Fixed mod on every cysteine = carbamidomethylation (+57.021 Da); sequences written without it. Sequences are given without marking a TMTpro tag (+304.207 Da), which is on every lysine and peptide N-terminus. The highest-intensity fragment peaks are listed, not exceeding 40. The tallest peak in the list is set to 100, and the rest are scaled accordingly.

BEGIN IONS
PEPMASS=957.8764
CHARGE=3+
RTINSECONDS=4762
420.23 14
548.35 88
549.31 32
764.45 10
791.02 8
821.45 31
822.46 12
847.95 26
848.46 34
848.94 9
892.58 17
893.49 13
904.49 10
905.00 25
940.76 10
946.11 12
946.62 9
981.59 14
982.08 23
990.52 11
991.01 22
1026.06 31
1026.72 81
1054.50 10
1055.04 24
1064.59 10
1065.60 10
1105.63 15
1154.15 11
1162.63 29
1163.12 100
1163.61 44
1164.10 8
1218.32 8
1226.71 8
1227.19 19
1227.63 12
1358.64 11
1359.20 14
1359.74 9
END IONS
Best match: N[+0.9840]LGKDEVTLDLTAAGTDPK [strong]
Modified residues: deamidation on N1; Molecular formula: C107[13C]21H214N24[15N]6O42; Calculated monoisotopic mass: 2870.6059 Da; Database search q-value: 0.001; Protein's organism: Streptomyces formicae; Neutral mass: 2870.607 Da
Ions assigned: 1163.12 -> b17^2; 548.35 -> y2; 848.46 -> b10^2; 549.31 -> y2 isotope; 821.45 -> y5; 1026.06 -> b14^2; 905.00 -> b11^2; 1055.04 -> b15^2; 991.01 -> b13^2; 1227.19 -> y18^2; 892.58 -> y6; 981.59 -> b13-H2O^2; 420.23 -> b1; 822.46 -> y5 isotope; 946.11 -> b12-H2O^2; 764.45 -> y4; 1064.59 -> y8

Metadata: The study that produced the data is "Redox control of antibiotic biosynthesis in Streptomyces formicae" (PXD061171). The sample was taken from Streptomyces formicae. Sample details: material: whole-cell biomass; medium: SFM agar; time: 5 days growth. Digest: trypsin. Run on Orbitrap Eclipse, fragmented with CID. The fragment scans are low resolution (about ±0.5 m/z).